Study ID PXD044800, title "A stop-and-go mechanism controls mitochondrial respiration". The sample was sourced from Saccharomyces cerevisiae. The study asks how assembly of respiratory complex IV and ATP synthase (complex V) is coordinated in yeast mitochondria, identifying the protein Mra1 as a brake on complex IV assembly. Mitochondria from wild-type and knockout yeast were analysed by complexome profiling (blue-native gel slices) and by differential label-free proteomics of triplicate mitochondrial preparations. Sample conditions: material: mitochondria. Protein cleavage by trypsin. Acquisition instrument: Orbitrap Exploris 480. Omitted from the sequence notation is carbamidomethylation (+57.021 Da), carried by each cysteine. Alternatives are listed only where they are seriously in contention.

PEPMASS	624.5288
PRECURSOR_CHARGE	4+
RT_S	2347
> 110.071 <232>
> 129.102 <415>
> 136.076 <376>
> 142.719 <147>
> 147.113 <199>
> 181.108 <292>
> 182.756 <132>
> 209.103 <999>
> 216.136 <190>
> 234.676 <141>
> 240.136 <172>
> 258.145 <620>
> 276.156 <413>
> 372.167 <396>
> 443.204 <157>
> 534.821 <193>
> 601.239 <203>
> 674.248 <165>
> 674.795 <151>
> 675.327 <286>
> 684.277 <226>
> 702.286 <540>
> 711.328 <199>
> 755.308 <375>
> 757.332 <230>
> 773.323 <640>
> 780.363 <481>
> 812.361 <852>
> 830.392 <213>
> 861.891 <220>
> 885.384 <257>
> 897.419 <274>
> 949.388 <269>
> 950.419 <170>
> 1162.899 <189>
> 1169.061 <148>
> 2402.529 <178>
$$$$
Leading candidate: AHYGDGTAVSDSKKEPEM(+15.99)NADEK
Match confidence: 0.90
Mods: oxidation on M18
Theoretical neutral mass: 2494.0918 Da
Bonds covered: 10 of 22
Protein match: Cytochrome c oxidase assembly protein COX11, mitochondrial (COX11, P19516)
Location: 255-277
Taxon: Saccharomyces cerevisiae
Residues whose order the peaks leave open: A1-H2, G4-G6, S10-D11, S12-E15, P16-D21
Annotation: 110.071 [imm H]; 129.102 [y1-H2O]; 136.076 [imm Y]; 147.113 [y1]; 181.108 [a2]; 209.103 [b2]; 216.136 [int SK]; 258.145 [y2-H2O]; 276.156 [y2]; 372.167 [b3]; 601.239 [b6]; 674.248 [int PEM(+15.99)NAD]; 684.277 [b7-H2O]; 702.286 [b7]; 711.328 [y12²⁺]; 755.308 [b8-H2O]; 773.323 [b8]; 780.363 [y14-CH4SO²⁺]; 812.361 [y14²⁺]; 861.891 [y15²⁺]; 897.419 [y16²⁺]; 949.388 [y8]